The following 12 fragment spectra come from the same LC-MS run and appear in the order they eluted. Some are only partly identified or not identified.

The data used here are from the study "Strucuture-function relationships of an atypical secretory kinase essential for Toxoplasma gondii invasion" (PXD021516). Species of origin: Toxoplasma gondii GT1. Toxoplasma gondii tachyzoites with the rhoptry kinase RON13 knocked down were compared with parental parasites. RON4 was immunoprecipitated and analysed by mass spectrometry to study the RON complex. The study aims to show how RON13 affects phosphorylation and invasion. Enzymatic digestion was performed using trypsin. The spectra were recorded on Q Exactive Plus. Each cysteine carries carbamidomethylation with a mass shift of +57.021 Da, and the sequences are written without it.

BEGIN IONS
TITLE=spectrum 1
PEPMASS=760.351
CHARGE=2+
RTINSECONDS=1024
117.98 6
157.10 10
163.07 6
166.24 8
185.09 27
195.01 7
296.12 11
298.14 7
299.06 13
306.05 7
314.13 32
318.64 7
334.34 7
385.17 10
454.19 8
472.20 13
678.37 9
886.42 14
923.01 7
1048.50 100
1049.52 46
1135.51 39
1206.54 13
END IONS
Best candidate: SPEASPSTAASSGGASR
Conf.: probable
Theoretical neutral mass: 1518.6910 Da | Intensity explained: 54% | Bond coverage: 4 of 16 | Protein: Inosine-5'-monophosphate dehydrogenase (Q4VRV8)
Marked peaks: 157.10 (a2), 185.09 (b2), 296.12 (b3-H2O), 298.14 (internal PEA), 314.13 (b3), 385.17 (b4), 454.19 (b5-H2O), 472.20 (b5), 1048.50 (y12)

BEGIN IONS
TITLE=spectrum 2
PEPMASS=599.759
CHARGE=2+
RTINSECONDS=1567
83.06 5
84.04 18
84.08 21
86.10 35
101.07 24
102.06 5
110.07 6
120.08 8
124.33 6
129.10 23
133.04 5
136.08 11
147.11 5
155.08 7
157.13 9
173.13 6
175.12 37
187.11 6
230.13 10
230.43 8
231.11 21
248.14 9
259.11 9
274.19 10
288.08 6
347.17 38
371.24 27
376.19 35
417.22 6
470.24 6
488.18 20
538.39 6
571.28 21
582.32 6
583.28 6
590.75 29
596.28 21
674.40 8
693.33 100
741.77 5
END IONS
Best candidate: QFDDPGYGGSR
Conf.: probable
Theoretical neutral mass: 1197.5051 Da | Intensity explained: 57% | Bond coverage: 4 of 10 | Protein: DUF3228 domain-containing protein (TGGT1_203450, S7UVV0)
Marked peaks: 84.04 (immonium Q-NH3), 101.07 (a1), 120.08 (immonium F), 136.08 (immonium Y), 155.08 (internal PG), 175.12 (y1), 248.14 (a2), 259.11 (b2-NH3), 347.17 (y7++), 376.19 (y4), 488.18 (b4-H2O), 590.75 (parent-H2O++), 596.28 (y6), 693.33 (y7)

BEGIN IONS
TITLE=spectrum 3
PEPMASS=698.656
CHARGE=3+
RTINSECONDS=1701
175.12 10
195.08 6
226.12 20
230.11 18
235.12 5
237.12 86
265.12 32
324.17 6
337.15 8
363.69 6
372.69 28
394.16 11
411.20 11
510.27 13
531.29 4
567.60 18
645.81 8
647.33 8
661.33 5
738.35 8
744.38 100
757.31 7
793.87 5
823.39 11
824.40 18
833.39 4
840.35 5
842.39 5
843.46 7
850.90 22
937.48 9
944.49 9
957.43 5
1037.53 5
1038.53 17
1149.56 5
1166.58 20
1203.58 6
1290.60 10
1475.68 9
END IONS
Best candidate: TYEPQGQSGSDTVPHSTFR
Conf.: secure
Theoretical neutral mass: 2092.9450 Da | Intensity explained: 75% | Bond coverage: 11 of 18 | Protein: Serine/threonine-protein phosphatase PGAM5, mitochondrial (TGGT1_222910, A0A125YIL9)
Marked peaks: 175.12 (y1), 226.12 (internal PQ), 235.12 (internal PH), 237.12 (a2), 265.12 (b2), 324.17 (y5++), 363.69 (y6-H2O++), 372.69 (y6++), 394.16 (b3), 411.20 (internal PQGQ), 510.27 (y4), 567.60 (y16+++), 645.81 (y12++), 647.33 (y5), 738.35 (y14++), 744.38 (y6), 793.87 (y15-NH3++), 842.39 (y16-NH3++), 843.46 (y7), 850.90 (y16++), 944.49 (y8), 1203.58 (y11), 1290.60 (y12), 1475.68 (y14)

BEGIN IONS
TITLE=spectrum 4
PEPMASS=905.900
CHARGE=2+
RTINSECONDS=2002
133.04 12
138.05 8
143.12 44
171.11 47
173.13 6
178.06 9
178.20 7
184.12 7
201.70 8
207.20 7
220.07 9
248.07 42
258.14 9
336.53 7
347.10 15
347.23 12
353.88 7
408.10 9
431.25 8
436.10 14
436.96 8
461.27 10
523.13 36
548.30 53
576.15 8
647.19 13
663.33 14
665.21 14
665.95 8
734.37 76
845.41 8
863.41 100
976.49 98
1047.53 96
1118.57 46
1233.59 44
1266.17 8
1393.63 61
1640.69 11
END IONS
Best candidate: AVSCCDAALEADSNSLK
Conf.: secure
Theoretical neutral mass: 1809.7873 Da | Intensity explained: 86% | Bond coverage: 13 of 16 | Protein: Tetratricopeptide repeat-containing protein (TGGT1_294898, S7VXI5)
Marked peaks: 133.04 (immonium C(cam)), 143.12 (a2), 171.11 (b2), 220.07 (internal SC-CO), 248.07 (internal SC), 258.14 (b3), 347.10 (internal CDA), 347.23 (y3), 408.10 (internal SCC), 436.10 (internal CCD), 461.27 (y4), 523.13 (internal SCCD), 548.30 (y5), 663.33 (y6), 734.37 (y7), 863.41 (y8), 976.49 (y9), 1047.53 (y10), 1118.57 (y11), 1233.59 (y12), 1393.63 (y13), 1640.69 (y15)

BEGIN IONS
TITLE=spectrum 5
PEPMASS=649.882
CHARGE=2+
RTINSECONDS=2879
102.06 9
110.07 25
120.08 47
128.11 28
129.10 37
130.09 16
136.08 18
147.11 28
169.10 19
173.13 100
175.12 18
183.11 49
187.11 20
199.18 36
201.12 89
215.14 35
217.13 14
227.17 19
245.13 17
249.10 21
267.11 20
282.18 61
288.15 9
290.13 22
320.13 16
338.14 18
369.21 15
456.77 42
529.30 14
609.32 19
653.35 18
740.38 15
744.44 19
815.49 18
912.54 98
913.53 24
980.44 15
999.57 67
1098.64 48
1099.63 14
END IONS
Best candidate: VTVSPALLEELK
Conf.: secure
Theoretical neutral mass: 1297.7493 Da | Intensity explained: 67% | Bond coverage: 6 of 11 | Protein: transaldolase (TGGT1_229360, S7V2K7)
Marked peaks: 102.06 (immonium E), 129.10 (y1-H2O), 130.09 (y1-NH3), 147.11 (y1), 169.10 (internal PA), 173.13 (a2), 183.11 (b2-H2O), 187.11 (internal VS), 199.18 (internal LL-CO), 201.12 (b2), 227.17 (internal LL), 282.18 (b3-H2O), 288.15 (internal TVS), 369.21 (b4-H2O), 456.77 (y8++), 653.35 (internal PALLEE), 744.44 (y6), 815.49 (y7), 912.54 (y8), 999.57 (y9), 1098.64 (y10)

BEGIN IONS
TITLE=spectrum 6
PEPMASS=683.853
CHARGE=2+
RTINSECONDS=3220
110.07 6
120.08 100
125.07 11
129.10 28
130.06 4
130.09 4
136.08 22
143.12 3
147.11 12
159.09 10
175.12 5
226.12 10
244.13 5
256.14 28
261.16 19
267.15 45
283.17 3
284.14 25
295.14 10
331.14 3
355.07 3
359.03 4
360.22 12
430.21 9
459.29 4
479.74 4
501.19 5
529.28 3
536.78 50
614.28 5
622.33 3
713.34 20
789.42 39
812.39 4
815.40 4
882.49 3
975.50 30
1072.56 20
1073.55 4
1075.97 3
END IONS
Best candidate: FFPWGCLVVNK
Conf.: secure
Theoretical neutral mass: 1365.6904 Da | Intensity explained: 83% | Bond coverage: 7 of 10 | Protein: Uncharacterized protein (TGGT1_221470, S7UKF9)
Marked peaks: 120.08 (immonium F), 129.10 (y1-H2O), 130.09 (y1-NH3), 147.11 (y1), 159.09 (immonium W), 244.13 (y2-NH3), 256.14 (internal PW-CO), 261.16 (y2), 267.15 (a2), 284.14 (internal PW), 295.14 (b2), 331.14 (internal GCL), 360.22 (y3), 430.21 (internal GCLV), 459.29 (y4), 479.74 (y8-NH3++), 501.19 (internal PWGC), 536.78 (y9++), 614.28 (internal PWGCL), 713.34 (internal PWGCLV), 789.42 (y7), 975.50 (y8), 1072.56 (y9)

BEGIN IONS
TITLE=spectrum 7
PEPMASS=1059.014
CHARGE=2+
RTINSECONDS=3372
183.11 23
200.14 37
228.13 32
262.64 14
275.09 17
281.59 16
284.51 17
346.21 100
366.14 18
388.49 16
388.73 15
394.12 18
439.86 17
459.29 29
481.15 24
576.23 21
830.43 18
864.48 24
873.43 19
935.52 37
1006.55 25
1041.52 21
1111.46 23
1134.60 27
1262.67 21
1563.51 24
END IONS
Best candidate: QVSYDDFQQAAEYLIAQK
Conf.: probable
Theoretical neutral mass: 2116.0113 Da | Intensity explained: 60% | Bond coverage: 8 of 17 | Protein: Prolyl endopeptidase (TGGT1_286120, S7W343)
Marked peaks: 200.14 (a2), 228.13 (b2), 346.21 (y3), 394.12 (internal YDD), 459.29 (y4), 576.23 (b5-NH3), 864.48 (y7), 935.52 (y8), 1006.55 (y9), 1111.46 (b9), 1134.60 (y10), 1262.67 (y11)

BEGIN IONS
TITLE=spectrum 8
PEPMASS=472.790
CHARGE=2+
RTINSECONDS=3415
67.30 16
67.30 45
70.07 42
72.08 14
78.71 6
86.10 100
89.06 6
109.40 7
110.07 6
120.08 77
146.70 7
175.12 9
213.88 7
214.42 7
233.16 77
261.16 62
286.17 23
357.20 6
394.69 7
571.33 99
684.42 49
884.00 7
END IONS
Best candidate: FLLPWLR
Conf.: favoured
Marked peaks: 70.07 (immonium P), 86.10 (immonium L/I), 120.08 (immonium F), 175.12 (y1), 233.16 (a2), 261.16 (b2), 286.17 (y4++), 571.33 (y4), 684.42 (y5)

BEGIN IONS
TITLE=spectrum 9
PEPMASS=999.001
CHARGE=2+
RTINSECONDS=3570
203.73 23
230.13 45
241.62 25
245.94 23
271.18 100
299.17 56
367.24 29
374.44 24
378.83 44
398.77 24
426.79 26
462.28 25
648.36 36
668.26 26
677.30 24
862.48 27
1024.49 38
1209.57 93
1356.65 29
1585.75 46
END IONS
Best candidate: AGGIIGTAFGQGGFDWAMLK
Conf.: probable
Theoretical neutral mass: 1995.9877 Da | Intensity explained: 56% | Bond coverage: 7 of 19 | Protein: NAD/NADP octopine/nopaline dehydrogenase, alpha-helical domain-containing protein (TGGT1_290200, S7VXT3)
Marked peaks: 271.18 (a4), 299.17 (b4), 462.28 (y4), 648.36 (y5), 1024.49 (y9), 1209.57 (y11), 1356.65 (y12), 1585.75 (y15)

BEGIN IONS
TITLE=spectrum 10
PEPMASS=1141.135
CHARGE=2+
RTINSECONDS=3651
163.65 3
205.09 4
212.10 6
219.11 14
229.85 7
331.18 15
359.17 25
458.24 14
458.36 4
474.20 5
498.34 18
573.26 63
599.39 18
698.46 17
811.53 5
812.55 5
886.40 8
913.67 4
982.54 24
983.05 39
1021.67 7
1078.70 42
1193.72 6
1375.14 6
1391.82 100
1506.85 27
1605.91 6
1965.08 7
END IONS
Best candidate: FAVPGGFVDPTDGPLIVTPILR
Conf.: secure
Theoretical neutral mass: 2280.2518 Da | Intensity explained: 87% | Bond coverage: 12 of 21 | Protein: Nudix-type motif 9 isoform a family protein (TGGT1_247220, S7V1E9)
Marked peaks: 205.09 (internal GF), 212.10 (internal PGG), 219.11 (b2), 359.17 (internal PGGF), 458.24 (internal PGGFV), 498.34 (y4), 573.26 (internal PGGFVD), 599.39 (y5), 698.46 (y6), 811.53 (y7), 982.54 (y19++), 983.05 (y19++ iso1), 1021.67 (y9), 1078.70 (y10), 1193.72 (y11), 1391.82 (y13), 1506.85 (y14), 1605.91 (y15)

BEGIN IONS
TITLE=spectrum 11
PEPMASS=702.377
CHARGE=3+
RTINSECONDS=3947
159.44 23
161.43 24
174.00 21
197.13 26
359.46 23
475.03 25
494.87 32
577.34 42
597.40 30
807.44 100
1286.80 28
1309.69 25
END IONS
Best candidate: DKPNWLLQGFVTEAALFR
Conf.: uncertain
Marked peaks: 577.34 (y5), 807.44 (y7)

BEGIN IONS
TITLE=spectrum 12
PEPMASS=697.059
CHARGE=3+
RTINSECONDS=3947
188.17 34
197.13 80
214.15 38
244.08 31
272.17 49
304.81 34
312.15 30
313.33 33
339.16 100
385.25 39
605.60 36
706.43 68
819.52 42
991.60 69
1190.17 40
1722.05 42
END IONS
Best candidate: QLNALNVDMVTALHALLPR
Conf.: probable
Theoretical neutral mass: 2088.1514 Da | Intensity explained: 53% | Bond coverage: 5 of 18 | Protein: 3-hydroxyisobutyryl-CoA hydrolase (TGGT1_224090, S7UW53)
Marked peaks: 214.15 (a2), 272.17 (y2), 339.16 (b3-NH3), 385.25 (y3), 706.43 (y6), 819.52 (y7), 991.60 (y9)